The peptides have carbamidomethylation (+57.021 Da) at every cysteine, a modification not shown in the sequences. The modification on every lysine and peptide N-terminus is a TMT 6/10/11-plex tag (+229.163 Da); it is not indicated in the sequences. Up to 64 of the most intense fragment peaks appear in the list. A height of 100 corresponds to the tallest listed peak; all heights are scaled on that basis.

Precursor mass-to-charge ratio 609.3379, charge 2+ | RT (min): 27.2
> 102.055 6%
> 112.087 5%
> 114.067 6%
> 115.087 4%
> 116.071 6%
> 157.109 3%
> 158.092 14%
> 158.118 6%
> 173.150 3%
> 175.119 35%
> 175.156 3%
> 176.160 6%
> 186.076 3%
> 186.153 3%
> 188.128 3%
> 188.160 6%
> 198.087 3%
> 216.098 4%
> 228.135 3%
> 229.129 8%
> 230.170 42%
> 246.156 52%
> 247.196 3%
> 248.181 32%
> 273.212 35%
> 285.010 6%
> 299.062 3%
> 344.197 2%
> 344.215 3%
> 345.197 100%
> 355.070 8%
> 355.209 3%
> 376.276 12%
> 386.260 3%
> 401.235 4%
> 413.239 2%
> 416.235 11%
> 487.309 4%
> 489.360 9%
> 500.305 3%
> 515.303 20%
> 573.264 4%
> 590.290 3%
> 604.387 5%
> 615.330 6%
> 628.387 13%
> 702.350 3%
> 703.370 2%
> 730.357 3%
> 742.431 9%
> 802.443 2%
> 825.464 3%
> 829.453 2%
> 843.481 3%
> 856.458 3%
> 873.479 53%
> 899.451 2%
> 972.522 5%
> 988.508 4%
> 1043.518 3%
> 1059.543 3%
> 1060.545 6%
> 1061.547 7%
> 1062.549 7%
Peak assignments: y1 (175.119), y2 (246.156), y5 (590.290), y6 (703.370), y8 (873.479), b1 (345.197), b3 (515.303), b4 (628.387), b5 (742.431), b6 (843.481), b7 (972.522), y1-H2O (157.109), y1-NH3 (158.092), y2-NH3 (229.129), y5-NH3 (573.264), y8-NH3 (856.458), b6-H2O (825.464), a3 (487.309), NT-H2O internal (198.087), NT internal (216.098), LN internal (228.135), imm. E (102.055), imm. R-NH3 (112.087), whole tag (230.170)
Call: DGLLNTEAR
Posterior probability: 0.40
Could also be: DGLLNTAER 0.35; another sequence or form 0.25

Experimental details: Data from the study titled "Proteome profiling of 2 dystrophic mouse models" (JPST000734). Organism of origin: Mus musculus. Proteolysis: trypsin. Fragmentation was carried out by HCD, with Q Exactive as the instrument.